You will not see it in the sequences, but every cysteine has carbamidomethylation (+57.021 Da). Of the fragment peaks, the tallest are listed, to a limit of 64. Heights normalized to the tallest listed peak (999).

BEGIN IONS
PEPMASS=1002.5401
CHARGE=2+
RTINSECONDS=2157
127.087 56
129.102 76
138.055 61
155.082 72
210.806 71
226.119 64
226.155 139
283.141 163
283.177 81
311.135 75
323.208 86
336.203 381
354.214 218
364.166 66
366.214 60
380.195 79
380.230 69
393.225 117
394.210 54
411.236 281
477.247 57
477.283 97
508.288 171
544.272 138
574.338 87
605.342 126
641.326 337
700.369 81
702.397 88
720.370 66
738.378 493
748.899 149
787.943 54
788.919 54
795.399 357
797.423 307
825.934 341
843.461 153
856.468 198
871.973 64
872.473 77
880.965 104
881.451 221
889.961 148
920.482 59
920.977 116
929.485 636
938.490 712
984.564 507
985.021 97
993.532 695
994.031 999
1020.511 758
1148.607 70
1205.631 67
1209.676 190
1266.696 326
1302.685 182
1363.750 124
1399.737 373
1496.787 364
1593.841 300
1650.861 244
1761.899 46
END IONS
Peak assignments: 544.272 = y5, 641.326 = y6 +P, 738.378 = y7 +P, 795.399 = y8 +G, 1020.511 = y10 +PQ, 1148.607 = y11 +K, 1205.631 = y12 +G, 1302.685 = y13 +P, 1399.737 = y14 +P, 700.369 = y14^2, 1496.787 = y15 +P, 748.899 = y15^2, 1593.841 = y16 +P, 797.423 = y16^2, 1650.861 = y17 +G, 825.934 = y17^2, 889.961 = y18^2 +Q, 938.490 = y19^2 +P, 226.155 = b2 +KP, 354.214 = b3 +Q, 411.236 = b4 +G, 508.288 = b5 +P, 605.342 = b6 +P, 702.397 = b7 +P, 856.468 = b9 +PG, 984.564 = b10 +K, 1209.676 = b12 +PQ, 1266.696 = b13 +G, 1363.750 = b14 +P, 843.461 = b17^2 +PPQ, 871.973 = b18^2 +G, 929.485 = b19^2 +D, 129.102 = y1-H2O, 720.370 = y7-H2O, 1761.899 = y18-NH3, 880.965 = y18-H2O^2, 881.451 = y18-NH3^2, 336.203 = b3-H2O, 393.225 = b4-H2O, 394.210 = b4-NH3, 920.482 = b19-H2O^2, 920.977 = b19-NH3^2, 993.532 = p-H2O^2, 994.031 = p-NH3^2, 127.087 = internal-GP-CO, 155.082 = internal-GP, 226.119 = internal-PQ, 283.141 = internal-PQG, 283.177 = internal-PGK, 380.195 = internal-PQGP, 380.230 = internal-PPGK, 477.247 = internal-PQGPP, 477.283 = internal-PPPGK, 574.338 = internal-PPPPGK, 872.473 = b18^2 13C
Likeliest peptide: KPQGPPPPGKPQGPPPQGDK (99%)
Formula: C90H142N26O26; Monoisotopic mass: 2003.0589 Da; Intensity explained: 95%; Order taken from the database: P11-Q12, P16-Q17

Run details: Sampled organism(s): Homo sapiens. Experimental condition: material: stimulated saliva; extract: LysC and trypsin digest; method: nano-LC C18 reversed phase, Q Exactive HF, top12 DDA HCD. Fragmented by HCD.